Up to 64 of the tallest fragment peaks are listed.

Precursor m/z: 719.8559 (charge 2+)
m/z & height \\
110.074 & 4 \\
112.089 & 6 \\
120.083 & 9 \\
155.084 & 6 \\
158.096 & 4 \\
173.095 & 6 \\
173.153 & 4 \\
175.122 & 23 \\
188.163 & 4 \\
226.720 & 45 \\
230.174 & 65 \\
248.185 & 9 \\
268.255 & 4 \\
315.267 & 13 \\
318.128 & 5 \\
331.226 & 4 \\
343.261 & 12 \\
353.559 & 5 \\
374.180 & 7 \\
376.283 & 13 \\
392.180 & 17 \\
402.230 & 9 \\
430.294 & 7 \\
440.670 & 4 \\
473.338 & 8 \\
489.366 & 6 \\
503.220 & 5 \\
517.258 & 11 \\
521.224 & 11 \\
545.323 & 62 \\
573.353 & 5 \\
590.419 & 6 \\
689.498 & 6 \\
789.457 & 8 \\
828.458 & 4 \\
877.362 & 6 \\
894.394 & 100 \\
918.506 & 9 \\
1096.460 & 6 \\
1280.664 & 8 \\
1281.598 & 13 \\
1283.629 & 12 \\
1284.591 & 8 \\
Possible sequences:
* [+229.1629]-ISDPFEEGC[+57.0215]R	0.99
Formula: C58[13C]4H96N15[15N]O21S; Precursor mass error: +14.7 ppm; Bonds covered: 7 of 9; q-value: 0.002; Protein: Aminoaldehyde dehydrogenase ALDH10A9, peroxisomal (ALDH10A9, Q9STS1)
What each peak is: 175.122: y(1), 392.180: y(3), 521.224: y(4), 894.394: y(7), 1096.460: y(9), 343.261: b(1), 430.294: b(2), 545.323: b(3), 789.457: b(5), 918.506: b(6), 158.096: y(1)-NH3, 318.128: y(2)-NH3, 503.220: y(4)-H2O, 877.362: y(7)-NH3, 315.267: a(1), 374.180: int PFE, 112.089: R-NH3 immonium, 120.083: F immonium, 230.174: intact tag

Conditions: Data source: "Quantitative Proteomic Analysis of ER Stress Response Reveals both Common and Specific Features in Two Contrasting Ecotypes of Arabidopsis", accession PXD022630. Organism of origin: Arabidopsis thaliana. Sample details: material: whole seedlings. Proteins were digested with trypsin. Tandem mass spectra were obtained on Q Exactive by means of HCD fragmentation.